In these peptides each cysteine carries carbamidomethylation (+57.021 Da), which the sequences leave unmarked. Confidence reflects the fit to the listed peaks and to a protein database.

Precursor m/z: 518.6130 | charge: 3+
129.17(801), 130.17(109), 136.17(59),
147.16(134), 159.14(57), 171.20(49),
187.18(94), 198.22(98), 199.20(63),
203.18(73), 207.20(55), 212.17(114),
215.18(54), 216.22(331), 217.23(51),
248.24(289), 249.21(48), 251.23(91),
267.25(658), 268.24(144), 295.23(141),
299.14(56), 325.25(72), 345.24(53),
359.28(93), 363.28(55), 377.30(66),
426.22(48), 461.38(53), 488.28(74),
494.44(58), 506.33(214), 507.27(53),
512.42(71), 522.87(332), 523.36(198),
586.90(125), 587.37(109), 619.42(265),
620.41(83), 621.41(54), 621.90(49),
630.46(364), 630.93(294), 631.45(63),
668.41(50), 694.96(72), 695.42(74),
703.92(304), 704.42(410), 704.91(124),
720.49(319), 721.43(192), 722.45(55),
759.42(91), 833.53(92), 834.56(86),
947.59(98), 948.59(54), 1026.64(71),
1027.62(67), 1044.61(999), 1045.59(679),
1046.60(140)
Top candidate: FFSKPNLTLEETK
Certainty: 0.99
Close rivals: nothing close
Molecular formula: C72H112N16O22; Mass error: +2.2 ppm; Bonds covered: 12 of 12; Species: Nitrosopumilus maritimus; Measured neutral mass: 1552.817 Da; Stretches of unproven order: none
Annotation:
* 147.16 = y1
* 248.24 = y2
* 377.30 = y3
* 506.33 = y4
* 619.42 = y5
* 720.49 = y6
* 833.53 = y7
* 947.59 = y8
* 1044.61 = y9
* 522.87 = y9++
* 586.90 = y10++
* 630.46 = y11++
* 703.92 = y12++
* 295.23 = b2
* 129.17 = y1-H2O
* 359.28 = y3-H2O
* 488.28 = y4-H2O
* 1026.64 = y9-H2O
* 694.96 = y12-H2O++
* 267.25 = a2
* 507.27 = y4 13C
* 620.41 = y5 13C
* 948.59 = y8 13C
* 1045.59 = y9 13C

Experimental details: The sample was sourced from Nitrosopumilus maritimus SCM1. Recorded for this sample: strain: SCM1; material: whole cells; medium: trace metal clean medium with 1 mM ammonia. The digesting enzyme was trypsin. The peptides were measured on Orbitrap Fusion. Fragment masses are of low resolution, good to about 0.5 m/z.